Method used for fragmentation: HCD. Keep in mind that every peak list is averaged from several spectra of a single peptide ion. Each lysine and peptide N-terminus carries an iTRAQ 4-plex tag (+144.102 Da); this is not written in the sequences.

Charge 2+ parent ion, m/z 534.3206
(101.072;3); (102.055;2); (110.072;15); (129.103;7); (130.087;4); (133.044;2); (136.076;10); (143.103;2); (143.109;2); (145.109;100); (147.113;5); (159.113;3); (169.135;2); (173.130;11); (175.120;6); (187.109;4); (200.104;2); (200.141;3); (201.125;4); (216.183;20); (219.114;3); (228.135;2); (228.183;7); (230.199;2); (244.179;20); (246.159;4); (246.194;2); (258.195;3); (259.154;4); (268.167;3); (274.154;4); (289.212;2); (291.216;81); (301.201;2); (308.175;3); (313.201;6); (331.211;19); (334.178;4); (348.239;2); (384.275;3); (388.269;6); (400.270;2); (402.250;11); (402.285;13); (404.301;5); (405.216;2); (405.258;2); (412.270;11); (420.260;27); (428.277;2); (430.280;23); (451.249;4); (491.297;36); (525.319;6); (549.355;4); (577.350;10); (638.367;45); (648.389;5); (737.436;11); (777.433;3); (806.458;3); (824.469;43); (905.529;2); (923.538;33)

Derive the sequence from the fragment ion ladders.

The precursor appears at m/z 534.3206 with charge 2+; its neutral mass is 1066.627 Da.

We read the y series from the C-terminus, starting from water plus a proton (19.018):
y1 291.216: +272.198 = K(+144.10)
y2 420.260: +129.044 = E
y3 491.297: +71.037 = A
y4 638.367: +147.070 = F
y5 737.436: +99.069 = V
y6 824.469: +87.033 = S
Between the last y ion and the whole peptide (MH+): 243.16 = V with the terminal +144.10

From the N-terminus, the b series, with one proton (1.007) as its origin:
b1 244.179: +243.172 = V with the terminal +144.10
b2 331.211: +87.032 = S
b3 430.280: +99.069 = V
b4 577.350: +147.070 = F
b5 648.389: +71.039 = A
b6 777.433: +129.044 = E
(MH+ - H2O) less the final b ion: 272.19 = K(+144.10)

Result: VSVFAEK, 1066.627 Da (calculated).

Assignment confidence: 0.99
Matched peaks:
291.216,y1
420.260,y2
491.297,y3
638.367,y4
737.436,y5
824.469,y6
244.179,b1
331.211,b2
430.280,b3
577.350,b4
648.389,b5
777.433,b6
402.250,y2-H2O
806.458,y6-H2O
313.201,b2-H2O
412.270,b3-H2O
216.183,a1
402.285,a3
549.355,a4
525.319,precursor-H2O++
159.113,internal SV-CO
187.109,internal SV
219.114,internal FA
334.178,internal SVF
405.216,internal SVFA
102.055,immonium E
145.109,whole tag